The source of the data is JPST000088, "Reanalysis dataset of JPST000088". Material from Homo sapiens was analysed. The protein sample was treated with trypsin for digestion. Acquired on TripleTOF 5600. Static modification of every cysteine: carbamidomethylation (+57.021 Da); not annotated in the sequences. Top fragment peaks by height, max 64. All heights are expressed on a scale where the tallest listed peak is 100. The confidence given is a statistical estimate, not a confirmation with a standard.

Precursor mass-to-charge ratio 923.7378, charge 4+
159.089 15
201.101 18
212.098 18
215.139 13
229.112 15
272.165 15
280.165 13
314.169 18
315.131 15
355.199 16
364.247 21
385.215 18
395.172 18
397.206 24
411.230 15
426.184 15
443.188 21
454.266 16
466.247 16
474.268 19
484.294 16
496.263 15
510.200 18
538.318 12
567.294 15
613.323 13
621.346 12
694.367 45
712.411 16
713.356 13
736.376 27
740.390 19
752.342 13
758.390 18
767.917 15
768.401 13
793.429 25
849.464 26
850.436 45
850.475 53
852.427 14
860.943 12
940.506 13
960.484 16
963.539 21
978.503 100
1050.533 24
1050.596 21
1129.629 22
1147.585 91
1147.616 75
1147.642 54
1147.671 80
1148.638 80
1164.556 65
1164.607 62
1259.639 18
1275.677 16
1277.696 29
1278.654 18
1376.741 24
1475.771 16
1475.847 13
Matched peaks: 474.268 y4, 793.429 y7, 397.206 y7++, 850.436 y8, 963.539 y9, 1147.616 y11, 1275.677 y12, 1376.741 y13, 1475.771 y14, 621.346 b5, 736.376 b6, 849.464 b7, 978.503 b8, 1164.556 b9, 960.484 b8-H2O, 1259.639 b10-H2O, 694.367 b11-H2O++, 758.390 b12-H2O++, 315.131 int QAD, 355.199 int PSLG, 395.172 int HEQ, 443.188 int QQAD, 454.266 int PSLGV, 510.200 int HEQD, 159.089 imm. W
Ranking: {"LIHEQDLEWLQQADVVVAEVTQPSLGVGYELGR": 0.90}
Modifications: none; Calculated monoisotopic mass: 3690.8893 Da; Precursor mass error: +8.9 ppm; Cleavages seen: 13 of 32; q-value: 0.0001; Source protein: 5-hydroxymethyl-dUMP N-hydrolase (DNPH1, O43598); Residues: 75-107; Residues whose order the peaks leave open: L1-Q5, L10-E19, P23-S24, V27-Y29, E30-R33